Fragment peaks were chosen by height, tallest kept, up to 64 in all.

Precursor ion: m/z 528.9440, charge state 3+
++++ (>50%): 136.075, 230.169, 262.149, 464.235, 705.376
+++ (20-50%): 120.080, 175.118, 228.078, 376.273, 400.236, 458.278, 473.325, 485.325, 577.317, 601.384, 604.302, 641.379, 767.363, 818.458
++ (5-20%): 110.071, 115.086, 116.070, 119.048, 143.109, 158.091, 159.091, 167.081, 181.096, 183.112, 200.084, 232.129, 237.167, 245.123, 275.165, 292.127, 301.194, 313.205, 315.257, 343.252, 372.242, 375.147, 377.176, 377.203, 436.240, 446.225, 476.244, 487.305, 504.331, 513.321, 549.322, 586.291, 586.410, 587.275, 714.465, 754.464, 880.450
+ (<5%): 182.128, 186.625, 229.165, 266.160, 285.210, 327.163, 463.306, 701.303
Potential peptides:
#1 [TMT6plex]-M[Oxidation]SLQLYQVDSR | 99%
PTMs: a TMT 6/10/11-plex tag on the N-terminus and oxidation on M1
Explained intensity: 60%
Bond coverage: 10 of 10
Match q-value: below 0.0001
Measured neutral mass: 1583.810 Da
Order not shown by the fragments: none
Annotation: whole tag at 230.169, immonium Y at 136.075, y2 at 262.149, b4 at 705.376, b2 at 464.235, y5 at 604.302, y6 at 767.363, b2-64 at 400.236, b3 at 577.317, b5 at 818.458, y1 at 175.118, b4-64 at 641.379, y4 at 476.244, y1-17 at 158.091, b1 at 377.203, y7 at 880.450, y3 at 377.176, int YQ at 292.127, y2-17 at 245.123, b2-18 at 446.225, y5-17 at 587.275, a3 at 549.322, b3-64 at 513.321, b5-64 at 754.464, y5-18 at 586.291, a2 at 436.240

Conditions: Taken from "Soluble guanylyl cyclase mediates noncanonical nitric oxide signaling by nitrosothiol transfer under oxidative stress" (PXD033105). Organisms in this study: Mus musculus and Rattus norvegicus. Proteins were proteolysed with trypsin. The peptides were measured on Q Exactive HF.